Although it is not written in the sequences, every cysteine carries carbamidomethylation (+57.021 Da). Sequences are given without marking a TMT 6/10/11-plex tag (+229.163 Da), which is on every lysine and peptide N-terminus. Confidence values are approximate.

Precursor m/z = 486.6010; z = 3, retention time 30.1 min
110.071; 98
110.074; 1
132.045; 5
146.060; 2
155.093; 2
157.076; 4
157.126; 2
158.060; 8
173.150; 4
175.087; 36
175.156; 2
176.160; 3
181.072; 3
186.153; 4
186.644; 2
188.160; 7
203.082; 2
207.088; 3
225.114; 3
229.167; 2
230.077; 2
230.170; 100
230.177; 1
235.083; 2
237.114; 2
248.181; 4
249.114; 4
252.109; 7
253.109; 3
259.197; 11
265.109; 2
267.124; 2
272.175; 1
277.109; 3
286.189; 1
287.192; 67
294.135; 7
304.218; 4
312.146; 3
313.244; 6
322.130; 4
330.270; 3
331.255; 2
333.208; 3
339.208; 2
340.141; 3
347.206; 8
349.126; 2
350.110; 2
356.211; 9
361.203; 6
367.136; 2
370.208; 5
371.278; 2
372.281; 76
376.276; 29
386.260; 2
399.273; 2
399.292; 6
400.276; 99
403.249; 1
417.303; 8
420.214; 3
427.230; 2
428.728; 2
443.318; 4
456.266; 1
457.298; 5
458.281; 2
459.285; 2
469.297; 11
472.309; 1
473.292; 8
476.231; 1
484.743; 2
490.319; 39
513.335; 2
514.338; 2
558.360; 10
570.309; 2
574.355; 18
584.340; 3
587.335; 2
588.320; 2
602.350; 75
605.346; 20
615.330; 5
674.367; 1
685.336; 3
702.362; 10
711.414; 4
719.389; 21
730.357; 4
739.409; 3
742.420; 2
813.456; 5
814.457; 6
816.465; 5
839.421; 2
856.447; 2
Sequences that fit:
#1 GIW[Oxidation]HNDNK, highly likely, 90%
Formula: C59[13C]8H102N16[15N]2O18 | Calculated monoisotopic mass: 1456.7829 Da | Error: -1.2 ppm | Matched intensity: 73% | Residues the ladder does not order: none
Peaks accounted for: 376.276 -> y1; 490.319 -> y2; 605.346 -> y3; 719.389 -> y4; 856.447 -> y5; 428.728 -> y5^2+; 287.192 -> b1; 400.276 -> b2; 602.350 -> b3; 739.409 -> b4; 370.208 -> b4^2+; 427.230 -> b5^2+; 484.743 -> b6^2+; 472.309 -> y2-18; 473.292 -> y2-17; 587.335 -> y3-18; 588.320 -> y3-17; 702.362 -> y4-17; 839.421 -> y5-17; 420.214 -> y5-17^2+; 584.340 -> b3-18; 361.203 -> b4-18^2+; 476.231 -> b6-17^2+; 259.197 -> a1; 372.281 -> a2; 574.355 -> a3; 711.414 -> a4; 230.077 -> int ND; 252.109 -> int HN; 312.146 -> int W[Oxidation]H-28; 340.141 -> int W[Oxidation]H; 367.136 -> int HND; 110.071 -> immonium H; 230.170 -> tag ion

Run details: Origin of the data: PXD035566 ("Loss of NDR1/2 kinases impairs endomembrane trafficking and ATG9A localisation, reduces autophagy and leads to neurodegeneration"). The sample comes from Mus musculus. Proteins were proteolysed with trypsin. The instrument in this experiment was Orbitrap Eclipse; ions were fragmented by HCD.